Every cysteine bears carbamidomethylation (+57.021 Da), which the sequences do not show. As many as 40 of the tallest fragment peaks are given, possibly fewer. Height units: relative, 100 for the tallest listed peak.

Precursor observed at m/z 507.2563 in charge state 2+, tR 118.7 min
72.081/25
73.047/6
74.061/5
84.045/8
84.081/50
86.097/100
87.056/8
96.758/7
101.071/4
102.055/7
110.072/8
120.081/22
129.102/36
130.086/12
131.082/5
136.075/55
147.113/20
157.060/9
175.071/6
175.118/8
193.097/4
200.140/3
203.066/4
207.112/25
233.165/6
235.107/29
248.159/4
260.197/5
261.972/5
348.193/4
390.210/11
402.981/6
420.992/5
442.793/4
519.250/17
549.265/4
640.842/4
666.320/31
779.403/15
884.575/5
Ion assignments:
175.118	y1 +R
390.210	y4 +SGA
519.250	y5 +E
666.320	y6 +F
779.403	y7 +I
235.107	b2 +YA
348.193	b3 +I
207.112	a2
84.045	imm(E-18)
86.097	imm(L/I)
102.055	imm(E)
120.081	imm(F)
136.075	imm(Y)
Assignment: YAIFESGAR
How sure: 0.99
Mods: none
Molecular formula: C46H68N12O14
Mass error: +0.2 ppm
Intensity explained: 56%
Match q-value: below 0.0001

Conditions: Sample: Trichoplax sp. H2. Experimental condition: material: whole animals. The peptides result from digestion with trypsin. MS/MS on Q Exactive, fragmentation by HCD.